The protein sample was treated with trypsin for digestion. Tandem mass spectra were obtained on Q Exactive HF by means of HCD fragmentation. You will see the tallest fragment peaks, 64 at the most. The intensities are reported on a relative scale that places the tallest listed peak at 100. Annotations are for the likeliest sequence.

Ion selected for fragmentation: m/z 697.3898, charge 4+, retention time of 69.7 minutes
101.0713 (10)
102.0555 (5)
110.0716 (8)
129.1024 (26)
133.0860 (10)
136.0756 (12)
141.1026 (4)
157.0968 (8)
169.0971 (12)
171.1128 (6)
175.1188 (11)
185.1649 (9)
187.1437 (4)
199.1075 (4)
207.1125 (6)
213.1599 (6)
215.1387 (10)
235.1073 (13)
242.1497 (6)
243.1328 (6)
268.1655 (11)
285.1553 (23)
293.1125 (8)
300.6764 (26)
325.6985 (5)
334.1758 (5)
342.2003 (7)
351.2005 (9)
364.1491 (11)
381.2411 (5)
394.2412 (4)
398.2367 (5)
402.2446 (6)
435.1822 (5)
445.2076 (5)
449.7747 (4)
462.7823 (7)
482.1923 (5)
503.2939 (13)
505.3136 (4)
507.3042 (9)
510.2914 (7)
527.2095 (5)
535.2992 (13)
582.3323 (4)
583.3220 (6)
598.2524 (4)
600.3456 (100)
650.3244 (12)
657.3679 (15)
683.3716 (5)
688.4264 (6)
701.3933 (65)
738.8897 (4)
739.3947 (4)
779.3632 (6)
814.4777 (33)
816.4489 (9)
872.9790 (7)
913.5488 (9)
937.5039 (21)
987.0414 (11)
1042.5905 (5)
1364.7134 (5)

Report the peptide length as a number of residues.
25 amino acid residues.

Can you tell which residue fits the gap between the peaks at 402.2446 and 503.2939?
That is a gap of 101.0493, so it matches threonine (T) (residue mass 101.0477).

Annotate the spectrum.
101.0713	immonium Q
102.0555	immonium E
110.0716	immonium H
129.1024	a2
141.1026	PA-CO internal
157.0968	b2
169.0971	PA internal
171.1128	AV internal
175.1188	y1
185.1649	VL-CO internal
187.1437	LT-CO internal
199.1075	TP internal
213.1599	VL internal
215.1387	LT internal
242.1497	QL internal
243.1328	LE internal
268.1655	PAV internal
285.1553	b3
300.6764	y5++
342.2003	VLE internal
351.2005	y6++
398.2367	b4
402.2446	y3
503.2939	y4
507.3042	a5
510.2914	PAVLE internal
535.2992	b5
583.3220	y5-NH3
600.3456	y5
650.3244	b6
701.3933	y6
779.3632	b7
814.4777	y7
816.4489	b15++
872.9790	b16++
913.5488	y8
937.5039	b17++
987.0414	b18++
1042.5905	y9
1364.7134	b12

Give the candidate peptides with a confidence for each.
* GVQLHN[Deamidated]EKDLTKPAVLEVITPTQVR [98%]

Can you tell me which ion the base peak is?
The peak at m/z 600.3456 is the ion y5, which here means the last 5 residues (PTQVR), charge 1+.

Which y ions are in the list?
y1, y3, y4, y5, y6, y7, y8 and y9.